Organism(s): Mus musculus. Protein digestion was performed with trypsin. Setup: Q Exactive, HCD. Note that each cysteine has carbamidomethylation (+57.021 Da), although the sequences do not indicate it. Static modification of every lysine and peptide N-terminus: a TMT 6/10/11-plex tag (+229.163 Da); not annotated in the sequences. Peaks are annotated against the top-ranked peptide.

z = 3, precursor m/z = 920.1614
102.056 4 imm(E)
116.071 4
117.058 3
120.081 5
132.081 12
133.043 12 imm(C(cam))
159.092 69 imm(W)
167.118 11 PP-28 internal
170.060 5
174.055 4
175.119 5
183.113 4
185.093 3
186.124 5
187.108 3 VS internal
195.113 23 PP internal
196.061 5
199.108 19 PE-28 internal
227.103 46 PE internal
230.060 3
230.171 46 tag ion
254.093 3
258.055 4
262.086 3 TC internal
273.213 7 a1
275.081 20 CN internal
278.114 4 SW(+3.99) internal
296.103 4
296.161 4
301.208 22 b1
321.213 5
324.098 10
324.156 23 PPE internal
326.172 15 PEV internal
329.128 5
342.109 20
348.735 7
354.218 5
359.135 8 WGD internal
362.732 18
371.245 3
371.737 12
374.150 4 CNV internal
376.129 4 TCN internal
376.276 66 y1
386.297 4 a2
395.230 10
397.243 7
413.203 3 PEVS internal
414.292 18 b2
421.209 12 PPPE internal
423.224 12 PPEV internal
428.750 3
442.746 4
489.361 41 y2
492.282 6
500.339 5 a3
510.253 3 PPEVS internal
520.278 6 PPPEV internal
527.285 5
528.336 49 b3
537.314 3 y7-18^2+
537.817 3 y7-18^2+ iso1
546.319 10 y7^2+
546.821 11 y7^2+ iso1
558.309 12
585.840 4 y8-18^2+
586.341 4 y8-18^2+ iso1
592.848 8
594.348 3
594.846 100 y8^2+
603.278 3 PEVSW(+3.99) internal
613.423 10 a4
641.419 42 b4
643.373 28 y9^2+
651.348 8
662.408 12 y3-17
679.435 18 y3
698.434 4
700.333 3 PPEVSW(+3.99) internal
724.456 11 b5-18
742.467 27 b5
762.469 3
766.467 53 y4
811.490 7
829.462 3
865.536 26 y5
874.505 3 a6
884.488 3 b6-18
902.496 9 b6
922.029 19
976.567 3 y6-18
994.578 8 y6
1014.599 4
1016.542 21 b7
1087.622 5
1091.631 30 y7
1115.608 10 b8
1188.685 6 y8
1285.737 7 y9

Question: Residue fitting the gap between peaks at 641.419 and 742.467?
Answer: Measured gap 101.048 versus residue mass 101.048: a match to threonine (T).

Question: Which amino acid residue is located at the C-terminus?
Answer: Lysine, written K.

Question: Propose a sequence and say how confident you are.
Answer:
- ALNLTCNVWGDPPPEVSW(+3.99)LK [90%]

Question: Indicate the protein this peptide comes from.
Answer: Myomesin-1 (Myom1, Q62234), residues 1571 to 1590.

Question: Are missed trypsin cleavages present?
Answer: None.

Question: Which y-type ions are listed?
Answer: y1, y2, y3, y4, y5, y6, y7, y8 and y9.